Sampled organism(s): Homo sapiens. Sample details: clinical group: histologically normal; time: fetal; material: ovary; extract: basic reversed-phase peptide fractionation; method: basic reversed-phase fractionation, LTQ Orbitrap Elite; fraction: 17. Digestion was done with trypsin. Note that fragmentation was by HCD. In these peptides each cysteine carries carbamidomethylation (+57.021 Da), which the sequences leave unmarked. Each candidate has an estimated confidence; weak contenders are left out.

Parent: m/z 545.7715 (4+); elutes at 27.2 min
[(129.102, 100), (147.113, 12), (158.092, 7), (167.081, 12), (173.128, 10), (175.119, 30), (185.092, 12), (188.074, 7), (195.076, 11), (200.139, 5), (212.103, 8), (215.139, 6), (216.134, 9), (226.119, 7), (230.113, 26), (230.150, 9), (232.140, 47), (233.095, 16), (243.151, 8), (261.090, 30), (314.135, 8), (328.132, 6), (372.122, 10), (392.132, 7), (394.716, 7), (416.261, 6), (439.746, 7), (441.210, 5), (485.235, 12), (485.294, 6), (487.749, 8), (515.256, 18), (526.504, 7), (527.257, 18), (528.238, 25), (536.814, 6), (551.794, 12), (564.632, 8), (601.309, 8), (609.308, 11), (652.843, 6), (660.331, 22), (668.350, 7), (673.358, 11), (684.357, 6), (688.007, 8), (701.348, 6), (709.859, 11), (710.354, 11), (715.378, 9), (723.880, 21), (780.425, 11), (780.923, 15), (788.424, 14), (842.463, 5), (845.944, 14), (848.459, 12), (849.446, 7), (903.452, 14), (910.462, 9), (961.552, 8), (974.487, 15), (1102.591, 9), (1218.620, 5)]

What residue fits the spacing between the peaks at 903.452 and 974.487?
Taking the difference yields 71.035, in agreement with alanine (A), residue mass 71.037.

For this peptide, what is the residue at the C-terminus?
Arginine, i.e. R.

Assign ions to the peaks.
y1 +R = 175.119 | y3 +QI = 416.261 | y5 +DE = 660.331 | y6 +K = 788.424 | y6++ = 394.716 | y7 +D = 903.452 | y8 +A = 974.487 | y8++ = 487.749 | y9 +K = 1102.591 | y9++ = 551.794 | y10++ +D = 609.308 | y11++ +K = 673.358 | y12++ +T = 723.880 | y13++ +L = 780.425 | y14++ +M = 845.944 | y15++ +E = 910.462 | b2 +TQ = 230.113 | y1-NH3 = 158.092 | b2-H2O = 212.103 | internal MEM = 392.132 | y13++ M+1 = 780.923

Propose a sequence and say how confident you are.
TQMEMLTKDKADKDEQIR
P(correct): 0.99

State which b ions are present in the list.
b2.